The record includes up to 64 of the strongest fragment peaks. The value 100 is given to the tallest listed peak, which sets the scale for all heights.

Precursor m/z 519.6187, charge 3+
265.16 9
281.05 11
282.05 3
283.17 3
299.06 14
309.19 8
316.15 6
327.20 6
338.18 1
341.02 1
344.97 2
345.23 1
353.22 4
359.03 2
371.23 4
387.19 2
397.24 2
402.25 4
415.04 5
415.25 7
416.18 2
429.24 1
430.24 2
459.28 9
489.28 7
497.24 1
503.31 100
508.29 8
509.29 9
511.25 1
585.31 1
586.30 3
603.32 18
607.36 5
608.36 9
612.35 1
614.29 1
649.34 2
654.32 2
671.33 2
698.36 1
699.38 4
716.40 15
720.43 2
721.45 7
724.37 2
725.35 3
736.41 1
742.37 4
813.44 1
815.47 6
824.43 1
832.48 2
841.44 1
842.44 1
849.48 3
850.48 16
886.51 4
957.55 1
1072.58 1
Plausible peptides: {"NVLGTDAAVLNSGGIR": "confident"}
Modified residues: none | Chemical formula: C65H113N21O23 | Intensity explained: 29% | From protein: 5'-nucleotidase family protein (MXAN_2470, Q1D9I3) | Location: 374-389 | Observed mass: 1555.834 Da | Order taken from the database: N1-L3, G4-T5, G14-R16
Peak identities:
265.16 9 ?
281.05 11 ?
282.05 3 ?
283.17 3 ?
299.06 14 ?
309.19 8 b3-H2O
316.15 6 ?
327.20 6 b3
338.18 1 ?
341.02 1 ?
344.97 2 ?
345.23 1 y3
353.22 4 ?
359.03 2 ?
371.23 4 internal-VLGT
387.19 2 internal-LGTD
397.24 2 ?
402.25 4 y4
415.04 5 ?
415.25 7 ?
416.18 2 ?
429.24 1 ?
430.24 2 ?
459.28 9 ?
489.28 7 y5
497.24 1 ?
503.31 100 ?
508.29 8 ?
509.29 9 ?
511.25 1 ?
585.31 1 y6-H2O
586.30 3 y6-NH3
603.32 18 y6
607.36 5 ?
608.36 9 ?
612.35 1 ?
614.29 1 ?
649.34 2 ?
654.32 2 b7-NH3
671.33 2 b7
698.36 1 ?
699.38 4 y7-NH3
716.40 15 y7
720.43 2 ?
721.45 7 ?
724.37 2 b8-H2O
725.35 3 b8-NH3
736.41 1 ?
742.37 4 b8
813.44 1 ?
815.47 6 y8
824.43 1 b9-NH3
832.48 2 ?
841.44 1 b9
842.44 1 b9 iso1
849.48 3 ?
850.48 16 ?
886.51 4 y9
957.55 1 y10
1072.58 1 y11
Likely co-fragmented peptide: SVELVGLYR, charge 2, m/z 518.30; its peaks: b3 (316.15), y2 (338.18), b4 (429.24), y4 (508.29), y5 (607.36), y7 (849.48)

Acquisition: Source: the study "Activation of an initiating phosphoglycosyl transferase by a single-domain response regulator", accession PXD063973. Organism(s): Myxococcus xanthus DK 1622. Conditions of this sample: strain: DK1622 background; material: cells. For digestion, trypsin was used. MS/MS on Orbitrap Exploris 480, fragmentation by HCD.